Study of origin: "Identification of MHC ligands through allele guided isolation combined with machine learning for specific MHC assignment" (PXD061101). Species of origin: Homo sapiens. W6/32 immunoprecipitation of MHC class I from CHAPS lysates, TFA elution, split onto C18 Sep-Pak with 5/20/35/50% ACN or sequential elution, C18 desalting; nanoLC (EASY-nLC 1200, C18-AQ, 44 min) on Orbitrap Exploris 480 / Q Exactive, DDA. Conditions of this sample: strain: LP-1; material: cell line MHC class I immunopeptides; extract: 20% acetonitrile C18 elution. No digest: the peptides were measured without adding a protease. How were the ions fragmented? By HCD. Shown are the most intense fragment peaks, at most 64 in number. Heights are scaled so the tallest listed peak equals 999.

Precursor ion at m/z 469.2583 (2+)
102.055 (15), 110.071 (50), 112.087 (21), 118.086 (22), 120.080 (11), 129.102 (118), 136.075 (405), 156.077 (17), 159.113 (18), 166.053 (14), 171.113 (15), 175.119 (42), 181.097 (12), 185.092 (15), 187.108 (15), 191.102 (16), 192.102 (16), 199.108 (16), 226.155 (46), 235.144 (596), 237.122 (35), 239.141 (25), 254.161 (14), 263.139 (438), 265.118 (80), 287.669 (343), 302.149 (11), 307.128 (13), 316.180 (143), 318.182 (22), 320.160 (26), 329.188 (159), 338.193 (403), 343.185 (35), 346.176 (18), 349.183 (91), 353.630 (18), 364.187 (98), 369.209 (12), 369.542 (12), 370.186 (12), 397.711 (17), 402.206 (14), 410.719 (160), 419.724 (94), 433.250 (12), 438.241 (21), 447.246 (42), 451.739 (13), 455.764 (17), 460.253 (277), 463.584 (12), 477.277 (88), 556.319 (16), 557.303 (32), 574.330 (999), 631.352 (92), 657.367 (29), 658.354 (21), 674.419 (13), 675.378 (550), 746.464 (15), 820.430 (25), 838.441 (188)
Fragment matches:
175.119 y1 +R
349.183 y3 +SS
477.277 y4 +K
239.141 y4 2+
574.330 y5 +P
287.669 y5 2+
675.378 y6 +T
338.193 y6 2+
838.441 y7 +Y
419.724 y7 2+
263.139 b2 +VY
364.187 b3 +T
556.319 y5-H2O
557.303 y5-NH3
657.367 y6-H2O
329.188 y6-H2O 2+
820.430 y7-H2O
410.719 y7-H2O 2+
346.176 b3-H2O
658.354 b6-H2O
235.144 a2
460.253 precursor-H2O 2+
171.113 internal TP-CO
181.097 internal TP-H2O
199.108 internal TP
226.155 internal PK
237.122 internal YT-CO
265.118 internal YT
112.087 imm. R-NH3
136.075 imm. Y
Sequence: VYTPKSSR (very high, 99%)
Mods: none
Chemical formula: C41H68N12O13
Precursor error: -0.9 ppm
Backbone bonds with an ion: 6 of 7
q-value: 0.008
From protein: Casein kinase II subunit beta (CSNK2B, P67870)
Location: 143-150
Organism: Homo sapiens
Measured neutral mass: 936.502 Da
Order not shown by the fragments: none